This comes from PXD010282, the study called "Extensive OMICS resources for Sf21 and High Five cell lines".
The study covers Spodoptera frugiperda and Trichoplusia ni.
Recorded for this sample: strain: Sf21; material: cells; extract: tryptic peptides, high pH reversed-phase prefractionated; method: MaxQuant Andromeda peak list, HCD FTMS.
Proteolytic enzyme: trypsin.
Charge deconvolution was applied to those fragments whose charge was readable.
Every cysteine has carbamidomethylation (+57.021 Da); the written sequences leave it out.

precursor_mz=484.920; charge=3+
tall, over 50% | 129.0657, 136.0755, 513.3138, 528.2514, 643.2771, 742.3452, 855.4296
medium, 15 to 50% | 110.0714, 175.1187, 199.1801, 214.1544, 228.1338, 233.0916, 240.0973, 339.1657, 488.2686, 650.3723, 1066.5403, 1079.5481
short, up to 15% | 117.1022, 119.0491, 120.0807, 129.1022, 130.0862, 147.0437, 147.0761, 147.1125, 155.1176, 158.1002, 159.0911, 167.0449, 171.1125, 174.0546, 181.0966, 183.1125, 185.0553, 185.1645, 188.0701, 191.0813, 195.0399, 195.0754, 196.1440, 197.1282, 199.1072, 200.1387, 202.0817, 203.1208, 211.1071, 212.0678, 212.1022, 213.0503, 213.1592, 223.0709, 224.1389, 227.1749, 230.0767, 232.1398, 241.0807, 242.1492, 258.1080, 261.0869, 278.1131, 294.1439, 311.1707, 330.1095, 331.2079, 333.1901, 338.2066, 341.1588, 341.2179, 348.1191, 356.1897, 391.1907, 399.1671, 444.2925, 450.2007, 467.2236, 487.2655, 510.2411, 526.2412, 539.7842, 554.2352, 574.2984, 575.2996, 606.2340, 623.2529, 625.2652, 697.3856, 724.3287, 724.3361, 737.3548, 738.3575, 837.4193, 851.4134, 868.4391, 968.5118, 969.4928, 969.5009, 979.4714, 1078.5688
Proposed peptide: EQVQIIVDHTDR [0.99]
Mods: none | Calculated mass: 1451.7369 Da | Matched intensity: 38% | Precursor neutral mass: 1451.738 Da | Residues whose order the peaks leave open: E1-Q2, V3-Q4, T10-D11
Identified fragments:
mz,ion
175.1187,y(1) +R
391.1907,y(3) +TD
528.2514,y(4) +H
643.2771,y(5) +D
742.3452,y(6) +V
855.4296,y(7) +I
968.5118,y(8) +I
258.1080,b(2) +EQ
510.2411,y(4)-18
625.2652,y(5)-18
724.3361,y(6)-18
837.4193,y(7)-18
1078.5688,y(9)-18
1079.5481,y(9)-17
539.7842,y(9)-18^2
240.0973,b(2)-18
241.0807,b(2)-17
339.1657,b(3)-18
467.2236,b(4)-18
341.2179,int(VQI)
356.1897,int(QVQ)
110.0714,imm H